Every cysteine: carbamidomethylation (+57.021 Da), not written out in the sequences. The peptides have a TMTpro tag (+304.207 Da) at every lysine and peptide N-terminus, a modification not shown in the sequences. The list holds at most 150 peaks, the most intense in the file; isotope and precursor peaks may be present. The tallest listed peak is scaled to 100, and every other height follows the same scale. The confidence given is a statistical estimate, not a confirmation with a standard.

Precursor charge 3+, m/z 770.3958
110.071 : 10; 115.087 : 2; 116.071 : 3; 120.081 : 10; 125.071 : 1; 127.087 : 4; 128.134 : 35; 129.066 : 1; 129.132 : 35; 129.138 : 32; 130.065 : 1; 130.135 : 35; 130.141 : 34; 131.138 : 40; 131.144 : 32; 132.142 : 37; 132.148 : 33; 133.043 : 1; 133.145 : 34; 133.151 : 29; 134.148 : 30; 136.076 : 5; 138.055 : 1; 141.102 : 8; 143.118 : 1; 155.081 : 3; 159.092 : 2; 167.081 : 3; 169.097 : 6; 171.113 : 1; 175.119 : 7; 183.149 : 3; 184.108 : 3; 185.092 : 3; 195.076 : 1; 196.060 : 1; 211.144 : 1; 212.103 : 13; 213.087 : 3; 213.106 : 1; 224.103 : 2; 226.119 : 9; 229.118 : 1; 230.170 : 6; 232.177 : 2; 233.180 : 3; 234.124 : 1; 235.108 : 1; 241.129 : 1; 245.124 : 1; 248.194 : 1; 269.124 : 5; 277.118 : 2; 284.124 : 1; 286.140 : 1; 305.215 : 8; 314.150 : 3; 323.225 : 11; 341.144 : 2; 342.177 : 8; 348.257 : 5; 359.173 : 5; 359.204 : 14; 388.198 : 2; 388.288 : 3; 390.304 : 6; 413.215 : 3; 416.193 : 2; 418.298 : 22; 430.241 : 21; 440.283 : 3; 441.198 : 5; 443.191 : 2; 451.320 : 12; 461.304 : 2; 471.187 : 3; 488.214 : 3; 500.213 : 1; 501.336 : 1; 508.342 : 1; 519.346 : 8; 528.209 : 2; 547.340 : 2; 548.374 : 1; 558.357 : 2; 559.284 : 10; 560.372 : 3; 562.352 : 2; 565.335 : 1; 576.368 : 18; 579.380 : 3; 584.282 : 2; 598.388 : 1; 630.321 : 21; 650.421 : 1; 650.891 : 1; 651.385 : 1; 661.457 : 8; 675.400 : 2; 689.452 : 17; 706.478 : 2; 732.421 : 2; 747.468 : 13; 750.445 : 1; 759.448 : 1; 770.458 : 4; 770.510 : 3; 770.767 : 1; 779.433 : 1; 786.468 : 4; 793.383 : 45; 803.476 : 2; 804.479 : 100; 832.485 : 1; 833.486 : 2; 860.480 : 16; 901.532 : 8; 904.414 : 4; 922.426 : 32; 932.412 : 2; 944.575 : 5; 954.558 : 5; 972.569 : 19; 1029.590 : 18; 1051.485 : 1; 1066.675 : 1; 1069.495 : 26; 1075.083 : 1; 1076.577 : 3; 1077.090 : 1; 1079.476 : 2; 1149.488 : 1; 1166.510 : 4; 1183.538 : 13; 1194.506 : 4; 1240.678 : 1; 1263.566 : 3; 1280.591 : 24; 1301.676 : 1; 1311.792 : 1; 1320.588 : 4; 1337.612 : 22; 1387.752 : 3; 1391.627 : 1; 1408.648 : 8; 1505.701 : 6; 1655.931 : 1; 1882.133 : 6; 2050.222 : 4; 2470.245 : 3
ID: ITGLDPAGPNFEYAEAPSR
Confidence: firm, 99%
Alternative assignments: none in contention
Mass error: -0.2 ppm; Matched intensity: 84%; Backbone bonds with an ion: 17 of 18; Source protein: Lipoprotein lipase (Lpl, Q06000); Residues: 179-197; Measured neutral mass: 2308.166 Da; Residues whose order the peaks leave open: P17-S18
Ion assignments: 175.12 y1; 359.20 y3; 430.24 y4; 559.28 y5; 630.32 y6; 793.38 y7; 922.43 y8; 1069.50 y9; 1183.54 y10; 1280.59 y11; 1337.61 y12; 1408.65 y13; 1505.70 y14; 418.30 b1; 519.35 b2; 576.37 b3; 689.45 b4; 804.48 b5; 901.53 b6; 972.57 b7; 1029.59 b8; 1240.68 b10; 1387.75 b11; 245.12 y2-NH3; 342.18 y3-NH3; 413.22 y4-NH3; 904.41 y8-H2O; 1051.49 y9-H2O; 1166.51 y10-NH3; 1263.57 y11-NH3; 1320.59 y12-NH3; 1391.63 y13-NH3; 501.34 b2-H2O; 558.36 b3-H2O; 786.47 b5-H2O; 954.56 b7-H2O; 390.30 a1; 548.37 a3; 661.46 a4; 944.58 a7; 127.09 int(GP-CO); 129.07 int(AG); 141.10 int(PA-CO); 143.12 int(GL-CO); 155.08 int(GP); 167.08 int(PS-H2O); 169.10 int(PA); 171.11 int(GL); 184.11 int(PN-CO); 185.09 int(PS); 212.10 int(PN); 213.09 int(DP); 226.12 int(PAG); 229.12 int(LD); 235.11 int(YA); 269.12 int(GPN); 277.12 int(FE); 284.12 int(DPA); 286.14 int(GLD); 341.14 int(DPAG); 359.17 int(PNF); 416.19 int(GPNF); 488.21 int(PNFE); 584.28 int(PAGPNF); 120.08 immonium F; 136.08 immonium Y; 305.22 whole tag; 128.13 reporter ion; 129.13 reporter ion; 129.14 reporter ion; 130.14 reporter ion; 130.14 reporter ion; 131.14 reporter ion; 131.14 reporter ion; 132.14 reporter ion; 132.15 reporter ion; 133.15 reporter ion; 133.15 reporter ion; 134.15 reporter ion; 213.11 int(PN) isotope

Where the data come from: This one is from Rattus norvegicus. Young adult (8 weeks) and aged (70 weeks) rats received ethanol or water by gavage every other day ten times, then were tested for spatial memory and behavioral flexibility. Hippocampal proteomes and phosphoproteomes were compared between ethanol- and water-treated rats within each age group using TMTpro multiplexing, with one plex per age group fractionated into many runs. Sample conditions: material: hippocampus; time: aged (70 weeks old at start); tmt mix: ethanol gavage and water gavage rats; fraction: 22. Proteins were cut into peptides with trypsin. The mass spectrometer used for acquisition was Q Exactive HF.